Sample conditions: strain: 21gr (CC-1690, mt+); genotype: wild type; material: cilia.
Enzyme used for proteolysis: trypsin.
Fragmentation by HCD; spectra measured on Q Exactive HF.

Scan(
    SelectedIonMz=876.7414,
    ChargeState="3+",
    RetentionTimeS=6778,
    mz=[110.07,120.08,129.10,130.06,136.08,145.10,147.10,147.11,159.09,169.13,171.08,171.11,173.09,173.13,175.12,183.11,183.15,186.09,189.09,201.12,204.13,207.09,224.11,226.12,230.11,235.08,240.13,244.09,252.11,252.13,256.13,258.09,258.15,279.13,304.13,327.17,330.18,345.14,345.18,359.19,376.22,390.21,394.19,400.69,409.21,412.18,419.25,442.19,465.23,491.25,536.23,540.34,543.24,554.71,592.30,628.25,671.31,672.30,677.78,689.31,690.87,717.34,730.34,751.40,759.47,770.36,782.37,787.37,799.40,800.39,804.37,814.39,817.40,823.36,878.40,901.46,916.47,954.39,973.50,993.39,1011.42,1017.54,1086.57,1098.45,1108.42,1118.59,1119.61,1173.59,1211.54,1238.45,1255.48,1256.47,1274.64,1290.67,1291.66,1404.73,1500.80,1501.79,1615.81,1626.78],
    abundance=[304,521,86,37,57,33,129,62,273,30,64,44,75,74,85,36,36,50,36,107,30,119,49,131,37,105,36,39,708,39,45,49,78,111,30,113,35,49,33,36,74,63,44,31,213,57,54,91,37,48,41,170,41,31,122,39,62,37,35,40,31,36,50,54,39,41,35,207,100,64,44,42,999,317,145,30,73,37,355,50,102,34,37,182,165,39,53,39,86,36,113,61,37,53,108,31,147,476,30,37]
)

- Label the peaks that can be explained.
  - 120.08: imm(F)
- 129.10: y1-H2O
- 147.11: y1
- 244.09: b3-H2O
- 258.15: y2-NH3
- 327.17: PQT internal
- 345.14: b4-H2O
- 359.19: y3-NH3
- 376.22: y3
- 400.69: y7-NH3 2+
- 409.21: y7 2+
- 442.19: PQTD internal
- 491.25: y4
- 543.24: PQTDT internal
- 592.30: y5
- 799.40: y7-H2O
- 800.39: y7-NH3
- 817.40: y7
- 916.47: y8
- 973.50: y9
- 993.39: b10
- 1086.57: y10
- 1108.42: b11
- 1238.45: b12-NH3
- 1255.48: b12

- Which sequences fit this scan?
  SSSTGC(+57.02)DLNADFVTSLGVPQTDTQK
Probability: 99%